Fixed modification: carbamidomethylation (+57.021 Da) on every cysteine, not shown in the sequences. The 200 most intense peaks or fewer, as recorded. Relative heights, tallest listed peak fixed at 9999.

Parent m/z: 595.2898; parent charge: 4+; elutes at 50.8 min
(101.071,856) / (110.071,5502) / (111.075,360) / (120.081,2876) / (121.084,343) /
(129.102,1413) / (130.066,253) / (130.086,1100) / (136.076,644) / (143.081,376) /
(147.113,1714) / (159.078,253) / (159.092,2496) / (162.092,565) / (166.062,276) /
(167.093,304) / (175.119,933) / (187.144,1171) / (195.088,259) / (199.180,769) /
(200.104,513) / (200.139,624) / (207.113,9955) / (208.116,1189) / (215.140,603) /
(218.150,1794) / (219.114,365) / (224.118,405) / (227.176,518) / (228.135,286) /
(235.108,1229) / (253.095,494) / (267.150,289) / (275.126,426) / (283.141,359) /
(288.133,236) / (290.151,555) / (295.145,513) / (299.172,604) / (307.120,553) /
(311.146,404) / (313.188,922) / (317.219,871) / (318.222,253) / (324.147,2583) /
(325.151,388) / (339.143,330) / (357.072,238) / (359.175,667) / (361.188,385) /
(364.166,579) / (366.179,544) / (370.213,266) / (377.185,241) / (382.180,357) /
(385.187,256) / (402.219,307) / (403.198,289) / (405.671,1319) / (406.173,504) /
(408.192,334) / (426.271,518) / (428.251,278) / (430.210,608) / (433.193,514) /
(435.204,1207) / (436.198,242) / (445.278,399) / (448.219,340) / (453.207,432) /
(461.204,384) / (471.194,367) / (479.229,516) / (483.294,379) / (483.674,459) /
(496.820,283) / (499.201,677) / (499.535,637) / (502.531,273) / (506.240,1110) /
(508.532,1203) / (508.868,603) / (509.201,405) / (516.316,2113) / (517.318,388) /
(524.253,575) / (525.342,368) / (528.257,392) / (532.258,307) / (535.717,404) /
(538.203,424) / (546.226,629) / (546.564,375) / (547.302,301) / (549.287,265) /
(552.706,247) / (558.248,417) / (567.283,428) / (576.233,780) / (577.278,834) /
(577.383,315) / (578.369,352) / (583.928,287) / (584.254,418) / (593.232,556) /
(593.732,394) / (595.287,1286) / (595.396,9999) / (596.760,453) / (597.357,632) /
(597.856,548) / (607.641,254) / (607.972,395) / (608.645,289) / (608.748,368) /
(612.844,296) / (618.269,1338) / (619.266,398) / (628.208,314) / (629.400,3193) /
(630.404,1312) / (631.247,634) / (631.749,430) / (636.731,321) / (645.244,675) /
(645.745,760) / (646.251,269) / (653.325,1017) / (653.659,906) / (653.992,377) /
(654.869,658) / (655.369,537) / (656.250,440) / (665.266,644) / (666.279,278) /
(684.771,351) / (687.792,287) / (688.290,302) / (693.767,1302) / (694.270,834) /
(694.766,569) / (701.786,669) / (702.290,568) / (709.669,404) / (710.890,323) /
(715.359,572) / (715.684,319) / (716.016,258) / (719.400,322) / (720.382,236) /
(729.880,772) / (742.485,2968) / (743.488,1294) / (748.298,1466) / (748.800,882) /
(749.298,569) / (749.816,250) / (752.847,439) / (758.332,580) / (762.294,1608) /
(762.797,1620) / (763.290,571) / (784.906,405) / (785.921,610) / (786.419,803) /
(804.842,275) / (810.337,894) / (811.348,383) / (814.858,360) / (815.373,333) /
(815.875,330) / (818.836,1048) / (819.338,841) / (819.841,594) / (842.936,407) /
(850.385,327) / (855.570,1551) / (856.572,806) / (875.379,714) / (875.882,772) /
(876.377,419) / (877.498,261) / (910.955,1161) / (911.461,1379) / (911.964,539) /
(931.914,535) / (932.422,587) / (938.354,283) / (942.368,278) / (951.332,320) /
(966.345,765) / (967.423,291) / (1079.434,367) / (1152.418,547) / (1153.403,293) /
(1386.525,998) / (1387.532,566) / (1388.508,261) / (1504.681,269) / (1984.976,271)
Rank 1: SFWHHDMEDSGGHLIIAQVAK (99%)
Modified residues: none | Chemical formula: C106H156N30O31S | Theoretical neutral mass: 2377.1273 Da | Error: +1.2 ppm | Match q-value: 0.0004 | Measured neutral mass: 2377.130 Da
Fragment ions: 101.07 Q immonium; 110.07 H immonium; 111.08 H immonium isotope; 120.08 F immonium; 121.08 F immonium isotope; 129.10 y1-H2O; 130.09 y1-NH3; 147.11 y1; 159.09 W immonium; 167.09 int(GH-CO); 195.09 int(GH); 199.18 int(LI-CO); 200.10 int(AQ); 200.14 y2-H2O; 207.11 a2; 208.12 a2 isotope; 218.15 y2; 227.18 int(LI); 228.14 int(QV); 235.11 b2; 253.10 int(HD); 275.13 int(HH); 299.17 int(AQV); 313.19 int(IAQ); 317.22 y3; 318.22 y3 isotope; 324.15 int(WH); 325.15 int(WH) isotope; 339.14 int(SGGH); 405.67 b6^2; 406.17 b6^2 isotope; 426.27 int(IIAQ); 428.25 y4-NH3; 445.28 y4; 461.20 int(WHH); 471.19 b7^2; 496.82 y9^2; 508.53 b13^3; 508.87 b13^3 isotope; 509.20 b13^3 2nd isotope; 516.32 y5; 517.32 y5 isotope; 535.72 b8^2; 546.23 b14^3; 546.56 b14^3 isotope; 558.25 b4; 576.23 int(WHHD); 593.23 b9^2; 593.73 b9^2 isotope; 595.29 precursor^4; 597.36 y12^2; 597.86 y12^2 isotope; 607.64 y17^3; 607.97 y17^3 isotope; 629.40 y6; 630.40 y6 isotope; 653.33 y18^3; 653.66 y18^3 isotope; 653.99 y18^3 2nd isotope; 654.87 y13^2; 655.37 y13^2 isotope; 656.25 b11-H2O^2; 693.77 b12^2; 694.27 b12^2 isotope; 694.77 b12^2 2nd isotope; 715.36 y19^3; 742.49 y7; 743.49 y7 isotope; 762.29 b13^2; 762.80 b13^2 isotope; 784.91 y15^2; 810.34 b6; 818.84 b14^2; 819.34 b14^2 isotope; 819.84 b14^2 2nd isotope; 855.57 y8; 856.57 y8 isotope; 875.38 b15^2; 875.88 b15^2 isotope; 876.38 b15^2 2nd isotope; 910.96 y17^2; 911.46 y17^2 isotope; 911.96 y17^2 2nd isotope; 931.91 b16^2; 932.42 b16^2 isotope; 1386.53 b12; 1387.53 b12 isotope

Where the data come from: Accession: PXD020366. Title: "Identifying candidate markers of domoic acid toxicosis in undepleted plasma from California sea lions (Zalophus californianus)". Sample species: Zalophus californianus. Conditions of this sample: material: plasma, undepleted. Cleaved with trypsin. Source instrument: Orbitrap Fusion Lumos.